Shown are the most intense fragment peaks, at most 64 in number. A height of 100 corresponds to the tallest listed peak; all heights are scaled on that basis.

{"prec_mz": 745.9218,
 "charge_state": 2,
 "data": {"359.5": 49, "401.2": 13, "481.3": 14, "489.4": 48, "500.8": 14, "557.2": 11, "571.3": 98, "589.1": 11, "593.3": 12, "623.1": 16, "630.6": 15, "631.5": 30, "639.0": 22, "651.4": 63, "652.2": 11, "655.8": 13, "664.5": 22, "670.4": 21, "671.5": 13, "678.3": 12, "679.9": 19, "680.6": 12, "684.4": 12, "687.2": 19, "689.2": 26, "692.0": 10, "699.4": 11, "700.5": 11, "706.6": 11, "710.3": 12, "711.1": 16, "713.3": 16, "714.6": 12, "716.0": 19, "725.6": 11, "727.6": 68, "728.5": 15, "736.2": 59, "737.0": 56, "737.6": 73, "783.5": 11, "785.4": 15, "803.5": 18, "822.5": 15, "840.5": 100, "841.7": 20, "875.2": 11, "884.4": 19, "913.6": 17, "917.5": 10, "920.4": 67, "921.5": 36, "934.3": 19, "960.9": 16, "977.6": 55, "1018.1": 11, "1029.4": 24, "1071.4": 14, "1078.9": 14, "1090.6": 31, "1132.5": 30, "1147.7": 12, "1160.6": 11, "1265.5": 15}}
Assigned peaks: 401.2 (b4) | 489.4 (y9 2+) | 571.3 (y5) | 639.0 (y12 2+) | 651.4 (b6) | 670.4 (y6) | 737.0 (precursor-H2O 2+) | 783.5 (y7) | 803.5 (b8-H2O) | 840.5 (y8) | 841.7 (y8 iso1) | 977.6 (y9) | 1090.6 (y10)
Candidates:
1) ITGEIHGLVPN[Deamidated]ALR (confidence 98%)
Mods: deamidation on N11 | Monoisotopic mass: 1489.8253 Da | Matched intensity: 35% | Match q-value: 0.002 | Species: Serendipita vermifera | Observed mass: 1489.829 Da | Residues the ladder does not order: I1-T2, G3-E4, P10-R14

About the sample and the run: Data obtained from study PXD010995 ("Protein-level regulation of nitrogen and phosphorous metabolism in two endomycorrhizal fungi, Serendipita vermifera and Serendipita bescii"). Species: Serendipita vermifera MAFF 305830. Sample conditions: method: 2D LC-MS/MS, LTQ Orbitrap. Protease used: trypsin. The fragment scans are low resolution (about ±0.5 m/z).